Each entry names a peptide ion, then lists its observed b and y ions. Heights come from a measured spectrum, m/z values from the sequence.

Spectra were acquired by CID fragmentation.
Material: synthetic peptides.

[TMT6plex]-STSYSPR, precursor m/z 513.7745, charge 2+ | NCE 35
175.119  21 = y1; 261.637  7 = y4^2; 272.172  16 = y2; 305.153  2 = y5^2; 317.202  9 = b1; 355.677  7 = y6^2; 359.204  7 = y3; 418.250  9 = b2; 522.267  4 = y4; 609.299  13 = y5;
668.345  32 = b4; 710.347  23 = y6; 755.377  100 = b5; 852.430  14 = b6

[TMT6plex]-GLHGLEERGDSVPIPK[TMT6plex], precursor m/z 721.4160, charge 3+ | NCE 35
287.192  5 = b1; 297.682  2 = b4^2; 354.224  1 = b5^2; 376.276  10 = y1; 400.276  8 = b2; 418.745  2 = b6^2; 473.328  91 = y2; 483.266  3 = b7^2; 521.311  5 = y8^2; 537.335  10 = b3;
561.317  7 = b8^2; 586.413  3 = y3; 589.828  2 = b9^2; 594.356  5 = b4; 599.361  18 = y9^2; 647.341  100 = b10^2; 663.883  48 = y10^2; 683.465  43 = y4; 690.857  16 = b11^2; 707.440  8 = b5;
740.391  22 = b12^2; 782.534  5 = y5; 784.946  3 = y12^2; 788.918  11 = b13^2; 813.457  13 = y13^2; 836.483  29 = b6; 845.460  27 = b14^2; 869.566  22 = y6; 881.986  16 = y14^2; 893.986  3 = b15^2;
938.528  5 = y15^2; 965.525  7 = b7; 984.593  1 = y7; 1041.614  5 = y8; 1121.626  1 = b8; 1293.675  2 = b10; 1479.775  3 = b12; 1689.912  2 = b14

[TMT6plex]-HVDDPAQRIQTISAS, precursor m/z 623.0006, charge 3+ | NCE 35
264.119  7 = y3; 348.679  4 = b4^2; 377.203  2 = y4; 397.206  4 = b5^2; 432.724  4 = b6^2; 478.251  9 = y5; 496.754  2 = b7^2; 574.804  11 = b8^2; 581.324  7 = b3; 586.325  9 = y11^2;
606.309  4 = y6; 631.346  13 = b9^2; 695.375  53 = b10^2; 696.351  27 = b4; 719.393  2 = y7; 745.899  24 = b11^2; 793.404  16 = b5; 802.441  100 = b12^2; 845.957  78 = b13^2; 881.476  27 = b14^2

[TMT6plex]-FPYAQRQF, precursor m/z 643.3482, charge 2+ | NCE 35
294.145  1 = y2; 377.239  50 = b1; 450.246  2 = y3; 455.233  2 = y7^2; 474.291  2 = b2; 496.779  46 = b6^2; 560.809  19 = b7^2; 578.305  7 = y4; 637.355  5 = b3; 649.342  3 = y5;
708.392  15 = b4; 812.405  3 = y6; 836.450  12 = b5; 909.458  100 = y7; 992.552  1 = b6

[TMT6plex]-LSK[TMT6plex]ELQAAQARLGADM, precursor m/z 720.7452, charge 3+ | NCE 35
343.254  8 = b1; 394.276  8 = b3^2; 458.797  42 = b4^2; 515.339  19 = b5^2; 566.282  12 = y11^2; 579.368  96 = b6^2; 614.887  65 = b7^2; 650.405  23 = b8^2; 662.329  8 = y6; 687.346  8 = y13^2;
733.366  12 = y7; 749.953  12 = b10^2; 828.004  4 = b11^2; 861.425  12 = y8; 865.975  8 = y14^2; 909.491  23 = y15^2; 916.587  4 = b4; 932.462  19 = y9; 948.575  8 = b14^2; 1003.499  100 = y10;
1006.089  8 = b15^2; 1029.671  4 = b5; 1131.557  12 = y11; 1244.642  12 = y12

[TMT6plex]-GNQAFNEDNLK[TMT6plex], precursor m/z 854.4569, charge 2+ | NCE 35
287.192  3 = b1; 376.276  37 = y1; 401.235  8 = b2; 489.360  11 = y2; 529.293  21 = b3; 600.330  22 = b4; 603.403  100 = y3; 654.343  1 = y9^2; 711.365  2 = y10^2; 718.430  20 = y4;
747.399  21 = b5; 847.472  4 = y5; 861.442  6 = b6; 961.515  22 = y6; 990.484  18 = b7; 1105.511  86 = b8; 1108.584  29 = y7; 1179.621  18 = y8; 1219.554  14 = b9; 1307.679  3 = y9;
1332.638  18 = b10; 1421.722  3 = y10

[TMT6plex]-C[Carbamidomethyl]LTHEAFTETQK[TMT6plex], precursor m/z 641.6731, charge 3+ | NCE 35
303.195  1 = y3^2; 371.199  11 = b4^2; 376.276  35 = y1; 418.240  2 = y5^2; 435.721  53 = b5^2; 471.239  100 = b6^2; 491.774  1 = y6^2; 503.285  3 = b2; 504.334  42 = y2; 544.773  48 = b7^2;
591.814  3 = y8^2; 595.297  19 = b8^2; 604.333  11 = b3; 605.382  62 = y3; 659.819  31 = b9^2; 660.343  28 = y9^2; 710.342  24 = b10^2; 710.867  20 = y10^2; 734.425  32 = y4; 741.392  9 = b4;
774.372  36 = b11^2; 835.472  35 = y5; 870.434  6 = b5; 941.471  6 = b6; 982.541  18 = y6; 1053.578  7 = y7; 1088.540  3 = b7; 1182.620  1 = y8

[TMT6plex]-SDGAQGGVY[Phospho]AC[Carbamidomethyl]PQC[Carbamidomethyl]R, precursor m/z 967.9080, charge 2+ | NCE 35
317.202  9 = b1; 335.150  10 = y2; 432.229  77 = b2; 463.208  11 = y3; 489.251  23 = b3; 517.683  5 = y7^2; 560.288  40 = b4; 567.217  12 = y8^2; 624.238  19 = y10^2; 688.346  71 = b5;
720.292  38 = y5; 723.786  13 = y12^2; 745.368  28 = b6; 752.297  19 = y13^2; 791.329  39 = y6; 802.389  18 = b7; 809.811  2 = y14^2; 901.458  55 = b8; 1034.358  20 = y7; 1133.427  8 = y8;
1144.487  20 = b9; 1190.448  31 = y9; 1215.524  25 = b10; 1247.470  56 = y10; 1375.555  35 = b11; 1446.565  13 = y12; 1472.608  2 = b12; 1503.587  100 = y13; 1600.666  6 = b13; 1618.614  4 = y14;
1760.697  6 = b14